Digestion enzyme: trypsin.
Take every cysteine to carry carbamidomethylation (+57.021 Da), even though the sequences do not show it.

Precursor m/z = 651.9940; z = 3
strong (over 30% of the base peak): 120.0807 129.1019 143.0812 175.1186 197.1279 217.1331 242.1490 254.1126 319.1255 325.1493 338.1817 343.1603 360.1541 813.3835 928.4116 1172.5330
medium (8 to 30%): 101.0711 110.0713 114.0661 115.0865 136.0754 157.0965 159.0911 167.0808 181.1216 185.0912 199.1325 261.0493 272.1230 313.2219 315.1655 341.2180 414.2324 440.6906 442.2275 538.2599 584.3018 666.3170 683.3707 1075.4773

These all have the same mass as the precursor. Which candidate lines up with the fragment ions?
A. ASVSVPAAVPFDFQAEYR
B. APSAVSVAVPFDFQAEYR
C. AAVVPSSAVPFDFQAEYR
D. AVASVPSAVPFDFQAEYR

C, i.e. AAVVPSSAVPFDFQAEYR.

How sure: 99%
Peak annotations: 175.1186 = y1, 338.1817 = y2, 538.2599 = y4, 666.3170 = y5, 813.3835 = y6, 928.4116 = y7, 1075.4773 = y8, 1172.5330 = y9, 143.0812 = b2, 242.1490 = b3, 341.2180 = b4, 683.3707 = b8, 325.1493 = y5-17(2+), 115.0865 = a2, 313.2219 = a4, 157.0965 = int(PS-28), 167.0808 = int(PS-18), 185.0912 = int(PS), 197.1279 = int(VP), 254.1126 = int(PSS-18), 272.1230 = int(PSS), 343.1603 = int(PSSA), 360.1541 = int(PFD), 442.2275 = int(PSSAV), 101.0711 = immonium Q, 120.0807 = immonium F, 136.0754 = immonium Y